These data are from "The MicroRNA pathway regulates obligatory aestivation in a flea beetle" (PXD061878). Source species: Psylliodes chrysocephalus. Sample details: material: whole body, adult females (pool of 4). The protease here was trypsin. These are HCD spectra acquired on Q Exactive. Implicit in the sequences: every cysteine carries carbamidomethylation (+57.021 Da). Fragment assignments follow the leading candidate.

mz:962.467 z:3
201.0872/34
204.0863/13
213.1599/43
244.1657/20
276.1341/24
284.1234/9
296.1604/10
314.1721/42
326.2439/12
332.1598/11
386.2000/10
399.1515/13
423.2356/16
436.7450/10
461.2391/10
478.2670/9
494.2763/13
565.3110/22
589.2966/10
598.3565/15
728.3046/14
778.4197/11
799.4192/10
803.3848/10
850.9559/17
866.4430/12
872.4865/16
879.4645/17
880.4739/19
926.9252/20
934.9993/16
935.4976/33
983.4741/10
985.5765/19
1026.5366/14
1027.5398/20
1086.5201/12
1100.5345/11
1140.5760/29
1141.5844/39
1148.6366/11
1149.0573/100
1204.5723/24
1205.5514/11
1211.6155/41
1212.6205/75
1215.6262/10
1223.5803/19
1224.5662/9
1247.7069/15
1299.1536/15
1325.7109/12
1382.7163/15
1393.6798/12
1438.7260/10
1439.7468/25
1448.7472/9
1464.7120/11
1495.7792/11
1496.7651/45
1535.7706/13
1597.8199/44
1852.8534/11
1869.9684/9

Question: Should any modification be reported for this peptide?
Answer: None to report.

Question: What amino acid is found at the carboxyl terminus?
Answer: Lysine, symbol K.

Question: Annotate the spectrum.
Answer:
478.2670	y4
1086.5201	y9
1223.5803	y10 +H
1393.6798	y12 +GI
1464.7120	y13 +A
1535.7706	y14 +A
1852.8534	y17 +GME
926.9252	y17(2+)
983.4741	y18(2+) +L
1100.5345	y20(2+) +SF
1149.0573	y21(2+) +P
201.0872	b2 +EA
314.1721	b3 +L
461.2391	b4 +F
589.2966	b5 +Q
1204.5723	b22(2+)
1205.5514	y10-18
296.1604	b3-18
332.1598	int. PSF

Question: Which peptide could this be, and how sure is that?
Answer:
- EALFQPSFLGMEAAGIHETTYNSIMK	firm